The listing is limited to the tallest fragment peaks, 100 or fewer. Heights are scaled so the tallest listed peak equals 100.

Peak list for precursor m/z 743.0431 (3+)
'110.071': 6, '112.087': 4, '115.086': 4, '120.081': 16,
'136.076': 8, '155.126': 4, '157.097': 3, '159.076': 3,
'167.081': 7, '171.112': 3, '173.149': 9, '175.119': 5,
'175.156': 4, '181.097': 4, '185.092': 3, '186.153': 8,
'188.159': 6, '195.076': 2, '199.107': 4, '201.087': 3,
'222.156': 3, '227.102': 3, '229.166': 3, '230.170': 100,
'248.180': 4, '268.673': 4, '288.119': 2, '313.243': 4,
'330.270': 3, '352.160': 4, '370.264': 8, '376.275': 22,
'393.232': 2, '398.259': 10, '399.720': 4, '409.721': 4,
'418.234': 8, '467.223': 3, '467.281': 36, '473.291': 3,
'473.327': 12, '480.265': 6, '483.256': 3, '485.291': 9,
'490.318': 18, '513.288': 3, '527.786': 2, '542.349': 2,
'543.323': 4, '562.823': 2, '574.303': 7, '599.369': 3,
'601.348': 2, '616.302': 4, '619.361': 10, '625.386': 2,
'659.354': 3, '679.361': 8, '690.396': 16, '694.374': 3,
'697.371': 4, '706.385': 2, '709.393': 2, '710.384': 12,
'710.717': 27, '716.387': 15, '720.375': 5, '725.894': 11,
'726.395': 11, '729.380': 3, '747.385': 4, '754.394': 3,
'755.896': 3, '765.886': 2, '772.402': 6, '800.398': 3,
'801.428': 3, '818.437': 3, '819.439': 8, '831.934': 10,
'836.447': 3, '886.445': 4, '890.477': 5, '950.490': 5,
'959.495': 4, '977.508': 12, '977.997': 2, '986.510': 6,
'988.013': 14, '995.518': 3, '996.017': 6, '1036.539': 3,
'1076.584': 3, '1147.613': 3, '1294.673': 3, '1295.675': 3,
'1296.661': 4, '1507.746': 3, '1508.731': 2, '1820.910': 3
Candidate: [+229.1629]-PAS[+79.9663]PDRFAVSAEAENK[+229.1629]
Confidence: 99%
Formula: C88[13C]8H154N23[15N]2O33P | Calculated monoisotopic mass: 2226.1088 Da | Precursor error: -0.6 ppm | Residues the ladder does not order: P1-A2, P4-D5
Fragment assignments:
m/z 376.275: y1 +K[+229.1629]
m/z 490.318: y2 +N
m/z 619.361: y3 +E
m/z 690.396: y4 +A
m/z 819.439: y5 +E
m/z 890.477: y6 +A
m/z 977.508: y7 +S
m/z 1076.584: y8 +V
m/z 1147.613: y9 +A
m/z 1294.673: y10 +F
m/z 725.894: y11^2 +R
m/z 831.934: y13^2 +PD
m/z 398.259: b2 +[+229.1629]-PA
m/z 467.223: b6^2
m/z 473.291: y2-NH3
m/z 601.348: y3-H2O
m/z 801.428: y5-H2O
m/z 959.495: y7-H2O
m/z 467.281: b3-H3PO4
m/z 679.361: b5-H3PO4
m/z 418.234: b6-H3PO4^2
m/z 720.375: b12-H3PO4^2
m/z 755.896: b13-H3PO4^2
m/z 370.264: a2
m/z 710.384: precursor-H3PO4^3
m/z 288.119: SAE internal
m/z 112.087: imm R-NH3
m/z 120.081: imm F
m/z 230.170: cleaved tag
m/z 710.717: precursor-H3PO4^3 isotope
m/z 726.395: y11^2 isotope
m/z 1295.675: y10 isotope

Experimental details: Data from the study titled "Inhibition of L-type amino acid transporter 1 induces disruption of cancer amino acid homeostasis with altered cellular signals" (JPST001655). Source organism: Homo sapiens. Experimental condition: material: biliary tract cancer cells; strain: KKU-100; time: 15 min; extract: Fe(III)-IMAC phosphopeptide enrichment. Protein cleavage by trypsin. For these measurements the instrument was Q Exactive.